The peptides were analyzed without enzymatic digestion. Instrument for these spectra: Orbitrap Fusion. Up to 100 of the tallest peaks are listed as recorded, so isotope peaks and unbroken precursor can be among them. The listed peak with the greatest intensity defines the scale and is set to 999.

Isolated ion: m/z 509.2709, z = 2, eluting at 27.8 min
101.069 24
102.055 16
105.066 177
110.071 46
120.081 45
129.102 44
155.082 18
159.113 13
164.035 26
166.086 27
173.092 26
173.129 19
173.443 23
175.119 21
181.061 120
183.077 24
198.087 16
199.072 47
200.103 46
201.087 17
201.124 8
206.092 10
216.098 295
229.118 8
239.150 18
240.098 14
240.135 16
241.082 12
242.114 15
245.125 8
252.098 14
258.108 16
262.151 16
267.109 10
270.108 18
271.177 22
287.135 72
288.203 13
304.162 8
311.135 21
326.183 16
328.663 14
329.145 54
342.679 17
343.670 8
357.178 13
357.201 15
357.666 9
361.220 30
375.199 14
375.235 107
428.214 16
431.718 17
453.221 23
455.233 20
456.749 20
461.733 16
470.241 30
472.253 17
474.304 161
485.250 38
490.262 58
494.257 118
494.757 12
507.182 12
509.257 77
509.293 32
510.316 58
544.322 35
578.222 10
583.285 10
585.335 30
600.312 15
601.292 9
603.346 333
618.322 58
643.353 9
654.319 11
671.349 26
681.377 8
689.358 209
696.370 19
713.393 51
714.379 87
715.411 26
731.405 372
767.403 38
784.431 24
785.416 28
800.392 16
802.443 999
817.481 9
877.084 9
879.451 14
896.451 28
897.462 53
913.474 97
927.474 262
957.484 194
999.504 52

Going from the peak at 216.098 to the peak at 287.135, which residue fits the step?
The distance between the peaks is 71.037, which fits the residue mass of alanine (A), 71.037.

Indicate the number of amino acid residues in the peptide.
Its length is 9 residues.

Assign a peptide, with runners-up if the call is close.
SQAQEVSRL (prob. 99%)

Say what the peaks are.
102.055 is imm. E, 198.087 is b2-H2O, 199.072 is b2-NH3, 200.103 is internal QA, 201.124 is internal EV-CO, 216.098 is b2, 229.118 is internal EV, 240.098 is internal QE-H2O, 258.108 is internal QE, 270.108 is b3-NH3, 271.177 is y2-NH3, 287.135 is b3, 288.203 is y2, 311.135 is internal AQE-H2O, 329.145 is internal AQE, 357.178 is internal QEV, 357.201 is y6-H2O 2+, 375.235 is y3, 428.214 is internal AQEV, 456.749 is y8-H2O 2+, 472.253 is internal EVSR, 474.304 is y4, 585.335 is y5-H2O, 603.346 is y5, 713.393 is y6-H2O, 714.379 is y6-NH3, 731.405 is y6, 784.431 is y7-H2O, 785.416 is y7-NH3, 802.443 is y7, 913.474 is y8-NH3

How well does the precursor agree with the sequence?
theoretical_mz=509.2698; error=+2.1 ppm.